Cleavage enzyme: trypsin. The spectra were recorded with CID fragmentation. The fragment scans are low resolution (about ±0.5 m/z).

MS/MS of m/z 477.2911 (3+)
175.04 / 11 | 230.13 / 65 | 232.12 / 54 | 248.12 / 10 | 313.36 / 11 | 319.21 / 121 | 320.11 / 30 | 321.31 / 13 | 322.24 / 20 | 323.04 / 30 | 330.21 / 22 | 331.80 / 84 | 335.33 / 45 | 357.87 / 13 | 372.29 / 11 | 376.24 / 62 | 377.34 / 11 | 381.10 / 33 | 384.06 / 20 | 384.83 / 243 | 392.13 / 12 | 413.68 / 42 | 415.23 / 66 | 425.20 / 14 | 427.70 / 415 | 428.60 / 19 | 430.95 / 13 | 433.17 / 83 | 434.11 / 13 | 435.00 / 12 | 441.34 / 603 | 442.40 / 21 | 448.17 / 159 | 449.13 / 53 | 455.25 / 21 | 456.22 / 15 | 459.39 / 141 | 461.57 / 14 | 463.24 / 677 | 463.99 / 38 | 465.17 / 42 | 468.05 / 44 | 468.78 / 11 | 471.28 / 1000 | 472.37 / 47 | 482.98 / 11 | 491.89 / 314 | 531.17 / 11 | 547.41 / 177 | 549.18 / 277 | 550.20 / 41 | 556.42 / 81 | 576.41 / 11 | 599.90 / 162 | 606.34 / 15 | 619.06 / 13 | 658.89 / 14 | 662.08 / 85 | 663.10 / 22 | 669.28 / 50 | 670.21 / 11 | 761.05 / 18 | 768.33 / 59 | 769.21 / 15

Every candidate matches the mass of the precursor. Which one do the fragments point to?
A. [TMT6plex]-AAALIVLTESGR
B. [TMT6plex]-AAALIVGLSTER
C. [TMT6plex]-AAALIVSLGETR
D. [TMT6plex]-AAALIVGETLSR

Best fit: A
b and y ions with a match: 13 for A, 10 for B, 10 for C and 9 for D.

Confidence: 0.99
Peak assignments:
232.12: y2
319.21: y3
331.80: y6 2+
381.10: y7 2+
384.83: b6 2+
415.23: a3
441.34: b7 2+
448.17: y4
449.13: y4 M+1
471.28: precursor-H2O 3+
491.89: b8 2+
547.41: b9-H2O 2+
549.18: y5
550.20: y5 M+1
556.42: b9 2+ or b4
599.90: b10 2+
662.08: y6
663.10: y6 M+1
669.28: b5
670.21: b5 M+1
768.33: b6
769.21: b6 M+1